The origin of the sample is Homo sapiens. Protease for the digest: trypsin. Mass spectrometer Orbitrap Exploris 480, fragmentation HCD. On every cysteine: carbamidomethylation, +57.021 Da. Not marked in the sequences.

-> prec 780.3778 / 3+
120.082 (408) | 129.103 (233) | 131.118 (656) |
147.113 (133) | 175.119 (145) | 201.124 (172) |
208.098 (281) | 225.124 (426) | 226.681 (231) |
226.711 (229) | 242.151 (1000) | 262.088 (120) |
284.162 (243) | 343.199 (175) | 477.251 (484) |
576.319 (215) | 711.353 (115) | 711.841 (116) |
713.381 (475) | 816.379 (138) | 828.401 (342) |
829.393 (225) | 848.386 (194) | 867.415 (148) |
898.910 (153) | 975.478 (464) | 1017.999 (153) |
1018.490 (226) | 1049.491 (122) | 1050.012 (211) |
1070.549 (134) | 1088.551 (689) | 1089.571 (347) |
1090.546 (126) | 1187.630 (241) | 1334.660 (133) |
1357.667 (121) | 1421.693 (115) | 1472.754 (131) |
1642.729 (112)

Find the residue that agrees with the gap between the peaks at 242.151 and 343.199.
A difference of 101.048 is observed; it matches threonine (T), residue mass 101.048.

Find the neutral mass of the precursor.
Neutral mass: 2338.112 Da; formula: (m/z − 1.00728) × 3.

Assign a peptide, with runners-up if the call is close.
LQTSLTCNSM[Oxidation]VLFDHVGCLK
Certainty: 0.99

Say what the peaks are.
147.113  y1
477.251  y4
576.319  y5
713.381  y6
828.401  y7
975.478  y8
1088.551  y9
1187.630  y10
1334.660  y11
1421.693  y12
711.353  y12++
848.386  y14++
898.910  y15++
1049.491  y18++
242.151  b2
343.199  b3
129.103  y1-H2O
1070.549  y9-H2O
225.124  b2-NH3
201.124  internal-SL
262.088  internal-TC
120.082  immonium F

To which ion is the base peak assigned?
That's b2 at m/z 242.151, in other words the first 2 residues (LQ), charge 1+.